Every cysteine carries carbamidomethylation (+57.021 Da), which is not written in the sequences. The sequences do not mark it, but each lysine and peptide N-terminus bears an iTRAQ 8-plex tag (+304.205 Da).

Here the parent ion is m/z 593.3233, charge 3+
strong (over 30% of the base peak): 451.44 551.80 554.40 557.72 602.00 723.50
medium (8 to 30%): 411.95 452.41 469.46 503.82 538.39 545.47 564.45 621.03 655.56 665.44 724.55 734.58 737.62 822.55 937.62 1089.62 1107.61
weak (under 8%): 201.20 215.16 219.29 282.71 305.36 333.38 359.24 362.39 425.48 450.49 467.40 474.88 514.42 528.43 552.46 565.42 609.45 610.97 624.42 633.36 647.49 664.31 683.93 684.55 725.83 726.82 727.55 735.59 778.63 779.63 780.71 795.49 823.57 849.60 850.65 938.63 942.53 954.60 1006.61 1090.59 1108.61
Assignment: DLDM(+15.99)FINASK, probability 99%
Calculated mass: 1776.9541 Da
Precursor mass error: -3.4 ppm
Intensity explained: 31%
Bond coverage: 6 of 9
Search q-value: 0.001
Measured neutral mass: 1776.948 Da
Residues whose order the peaks leave open: D1-M4
Marked peaks: 451.44: y1, 452.41: y1 isotope, 528.43: b6^2+, 538.39: y2, 609.45: y3, 621.03: b8^2+, 655.56: b9-18^2+, 723.50: y4, 724.55: y4 isotope, 795.49: b4, 942.53: b5

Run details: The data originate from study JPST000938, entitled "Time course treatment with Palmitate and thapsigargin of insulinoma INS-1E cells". Species sampled: Rattus rattus. Sample conditions: material: INS-1E insulinoma cells; strain: INS-1E. Cleavage enzyme: trypsin. Instrument: LTQ Orbitrap Velos (fragmentation by CID). Expect fragment mass errors of up to 0.5 m/z.